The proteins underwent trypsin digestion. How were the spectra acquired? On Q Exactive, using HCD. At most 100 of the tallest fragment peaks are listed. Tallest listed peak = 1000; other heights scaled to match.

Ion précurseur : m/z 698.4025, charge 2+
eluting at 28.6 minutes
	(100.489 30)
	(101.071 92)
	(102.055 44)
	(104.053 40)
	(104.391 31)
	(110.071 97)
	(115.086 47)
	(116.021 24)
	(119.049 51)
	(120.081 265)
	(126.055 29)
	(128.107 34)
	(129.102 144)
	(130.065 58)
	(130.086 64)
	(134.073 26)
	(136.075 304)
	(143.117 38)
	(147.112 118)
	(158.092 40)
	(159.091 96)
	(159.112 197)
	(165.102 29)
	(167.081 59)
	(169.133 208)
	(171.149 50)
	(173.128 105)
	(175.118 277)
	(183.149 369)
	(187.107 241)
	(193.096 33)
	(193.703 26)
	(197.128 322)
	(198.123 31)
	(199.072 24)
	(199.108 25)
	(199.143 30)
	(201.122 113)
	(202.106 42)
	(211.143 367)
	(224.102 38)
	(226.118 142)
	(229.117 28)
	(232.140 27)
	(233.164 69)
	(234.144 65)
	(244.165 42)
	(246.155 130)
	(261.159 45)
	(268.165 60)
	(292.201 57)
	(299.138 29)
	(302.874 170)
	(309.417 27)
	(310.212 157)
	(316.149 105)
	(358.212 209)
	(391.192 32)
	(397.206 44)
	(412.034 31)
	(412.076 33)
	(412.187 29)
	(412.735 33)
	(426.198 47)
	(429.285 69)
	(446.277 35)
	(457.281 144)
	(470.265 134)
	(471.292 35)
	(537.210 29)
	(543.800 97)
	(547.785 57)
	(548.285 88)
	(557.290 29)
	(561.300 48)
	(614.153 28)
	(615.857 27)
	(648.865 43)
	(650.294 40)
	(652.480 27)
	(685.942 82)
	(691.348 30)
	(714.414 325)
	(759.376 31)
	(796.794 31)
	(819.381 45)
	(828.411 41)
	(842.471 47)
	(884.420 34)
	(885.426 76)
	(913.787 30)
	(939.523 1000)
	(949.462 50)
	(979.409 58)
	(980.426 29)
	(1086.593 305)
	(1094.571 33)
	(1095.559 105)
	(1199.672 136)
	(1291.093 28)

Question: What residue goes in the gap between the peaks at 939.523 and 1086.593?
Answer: The distance between the peaks is 147.070, which fits the residue mass of phenylalanine (F), 147.068.

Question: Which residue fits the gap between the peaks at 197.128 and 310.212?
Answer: The gap amounts to 113.084; the matching residue is leucine or isoleucine (L/I) at residue mass 113.084.

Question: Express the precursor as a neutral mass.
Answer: Computed: 1394.790 Da. Method: (m/z − 1.00728) × 2.

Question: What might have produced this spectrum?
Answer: VPIFPQPLITDR (prob. 99%)

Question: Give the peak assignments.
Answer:
- 101.071: imm(Q)
- 120.081: imm(F)
- 158.092: y1-NH3
- 169.133: a2
- 175.118: y1
- 197.128: b2
- 292.201: b3-H2O
- 310.212: b3
- 358.212: int(PIF)
- 391.192: y3
- 412.735: y7-H2O^2
- 429.285: a4
- 457.281: b4
- 470.265: y8^2
- 543.800: y9^2
- 648.865: y11^2
- 714.414: y6
- 842.471: y7
- 939.523: y8
- 1086.593: y9
- 1199.672: y10

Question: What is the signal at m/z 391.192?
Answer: The ion at m/z 391.192 is y3, corresponding to the last 3 residues (TDR), charge 1+.